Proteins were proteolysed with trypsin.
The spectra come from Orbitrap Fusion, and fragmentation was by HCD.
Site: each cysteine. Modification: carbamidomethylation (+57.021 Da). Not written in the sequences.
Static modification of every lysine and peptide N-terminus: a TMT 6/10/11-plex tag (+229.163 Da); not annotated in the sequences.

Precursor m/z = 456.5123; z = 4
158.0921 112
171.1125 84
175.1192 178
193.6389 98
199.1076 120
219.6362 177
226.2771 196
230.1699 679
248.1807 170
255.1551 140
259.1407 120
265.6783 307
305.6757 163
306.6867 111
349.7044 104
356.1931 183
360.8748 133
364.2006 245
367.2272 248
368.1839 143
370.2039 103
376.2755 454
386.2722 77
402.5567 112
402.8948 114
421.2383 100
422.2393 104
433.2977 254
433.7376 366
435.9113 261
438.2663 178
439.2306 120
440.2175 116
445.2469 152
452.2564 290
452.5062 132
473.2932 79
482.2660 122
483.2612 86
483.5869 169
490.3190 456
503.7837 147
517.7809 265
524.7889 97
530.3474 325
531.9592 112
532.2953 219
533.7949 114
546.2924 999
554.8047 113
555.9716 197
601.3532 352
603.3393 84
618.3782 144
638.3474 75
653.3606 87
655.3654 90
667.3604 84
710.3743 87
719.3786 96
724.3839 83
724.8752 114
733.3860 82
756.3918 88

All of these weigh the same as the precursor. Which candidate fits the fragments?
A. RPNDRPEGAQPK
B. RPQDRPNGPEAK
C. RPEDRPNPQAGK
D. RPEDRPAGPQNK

RPEDRPAGPQNK, labeled D. Matching the b and y ions to the spectrum gives 6 for A, 6 for B, 9 for C and 16 for D.

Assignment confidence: 99%
Peak labels: y1 +K (376.2755), y2 +N (490.3190), y3 +Q (618.3782), y11++ (719.3786), b1 +R (386.2722), b1++ (193.6389), b3++ +PE (306.6867), b4++ +D (364.2006), b8++ (554.8047), b8+++ (370.2039), b9++ +P (603.3393), b9+++ (402.5567), b10++ +Q (667.3604), b10+++ (445.2469), b11++ +N (724.3839), b11+++ (483.2612), y2-NH3 (473.2932), y3-NH3 (601.3532), y4-NH3++ (349.7044), b4-NH3 (710.3743), b5-NH3++ (433.7376), b6-NH3++ (482.2660), b7-NH3++ (517.7809), b8-NH3++ (546.2924), parent-NH3++++ (452.2564), intact tag (230.1699), b9+++ M+1 (402.8948), parent-NH3++++ M+1 (452.5062)